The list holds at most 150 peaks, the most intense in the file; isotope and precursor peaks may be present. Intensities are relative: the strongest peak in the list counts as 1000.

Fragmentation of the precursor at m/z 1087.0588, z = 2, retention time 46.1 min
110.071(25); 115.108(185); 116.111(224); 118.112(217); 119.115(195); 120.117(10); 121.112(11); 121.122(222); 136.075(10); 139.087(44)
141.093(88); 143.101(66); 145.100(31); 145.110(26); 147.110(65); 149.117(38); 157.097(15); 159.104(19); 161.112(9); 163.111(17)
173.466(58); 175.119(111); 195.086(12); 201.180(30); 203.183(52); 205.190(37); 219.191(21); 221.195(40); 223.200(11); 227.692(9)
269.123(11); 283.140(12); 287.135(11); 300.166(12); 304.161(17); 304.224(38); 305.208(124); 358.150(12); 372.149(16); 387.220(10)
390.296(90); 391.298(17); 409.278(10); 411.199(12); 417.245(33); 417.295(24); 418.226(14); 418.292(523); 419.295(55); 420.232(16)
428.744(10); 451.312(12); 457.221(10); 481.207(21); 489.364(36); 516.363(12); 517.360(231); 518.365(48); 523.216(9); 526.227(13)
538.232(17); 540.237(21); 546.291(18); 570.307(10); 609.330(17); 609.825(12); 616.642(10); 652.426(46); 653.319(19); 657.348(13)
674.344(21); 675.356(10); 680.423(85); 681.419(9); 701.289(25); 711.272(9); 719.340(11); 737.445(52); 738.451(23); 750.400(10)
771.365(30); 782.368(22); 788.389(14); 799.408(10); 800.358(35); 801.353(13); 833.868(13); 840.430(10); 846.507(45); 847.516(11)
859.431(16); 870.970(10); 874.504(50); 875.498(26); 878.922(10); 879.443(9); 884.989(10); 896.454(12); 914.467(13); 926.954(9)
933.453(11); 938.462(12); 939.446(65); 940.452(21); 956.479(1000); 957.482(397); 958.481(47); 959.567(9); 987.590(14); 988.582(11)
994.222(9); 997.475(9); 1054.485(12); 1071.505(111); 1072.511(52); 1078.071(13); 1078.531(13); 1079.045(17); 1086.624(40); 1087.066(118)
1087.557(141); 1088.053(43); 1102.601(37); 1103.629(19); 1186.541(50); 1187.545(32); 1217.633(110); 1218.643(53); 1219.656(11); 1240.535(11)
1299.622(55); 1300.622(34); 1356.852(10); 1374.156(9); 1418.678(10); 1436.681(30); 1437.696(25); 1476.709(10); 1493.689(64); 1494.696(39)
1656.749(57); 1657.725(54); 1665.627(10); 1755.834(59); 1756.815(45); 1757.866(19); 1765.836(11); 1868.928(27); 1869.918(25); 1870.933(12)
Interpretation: (+304.21)-IVYGHLDDPANQEIER
Conf.: 99%
Monoisotopic mass: 2172.1118 Da
Precursor error: -4.0 ppm
Explained intensity: 74%
Bonds covered: 15 of 15
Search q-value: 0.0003
Precursor neutral mass: 2172.103 Da
Fragment annotation:
175.119  y1
304.161  y2
417.245  y3
546.291  y4
674.344  y5
788.389  y6
859.431  y7
956.479  y8
1071.505  y9
1186.541  y10
1299.622  y11
1436.681  y12
1493.689  y13
1656.749  y14
1755.834  y15
418.292  b1
517.360  b2
680.423  b3
737.445  b4
874.504  b5
987.590  b6
1102.601  b7
1217.633  b8
609.330  b8++
750.400  b11++
287.135  y2-NH3
771.365  y6-NH3
938.462  y8-H2O
939.446  y8-NH3
1054.485  y9-NH3
1418.678  y12-H2O
926.954  b14-NH3++
390.296  a1
489.364  a2
652.426  a3
846.507  a5
1078.071  prec-H2O++
1078.531  prec-NH3++
1087.066  prec++
195.086  internal GH
283.140  internal PAN
358.150  internal YGH
372.149  internal NQE
411.199  internal PANQ
457.221  internal VYGH
540.237  internal PANQE
653.319  internal PANQEI
110.071  imm(H)
136.075  imm(Y)
115.108  reporter
116.111  reporter
118.112  reporter
119.115  reporter
120.117  reporter
121.112  reporter
121.122  reporter
391.298  a1 isotope
419.295  b1 isotope
518.365  b2 isotope
738.451  b4 isotope
847.516  a5 isotope
940.452  y8-NH3 isotope
957.482  y8 isotope
958.481  y8 2nd isotope
1072.511  y9 isotope
1187.545  y10 isotope
1218.643  b8 isotope
1219.656  b8 2nd isotope
1300.622  y11 isotope
1437.696  y12 isotope
1494.696  y13 isotope

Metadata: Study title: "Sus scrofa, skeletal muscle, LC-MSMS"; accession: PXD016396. Sample: Sus scrofa domesticus. Sample conditions: run type: fraction series; strain: Duroc x Landrace x Large White crossbred; material: longissimus dorsi skeletal muscle; multiplexed diets: control (1.31% lysine), lysine deficiency (0.83% lysine), lysine rescue, pooled reference; fraction: 8. Proteins were digested with trypsin. Instrument: Orbitrap Fusion (fragmentation by HCD).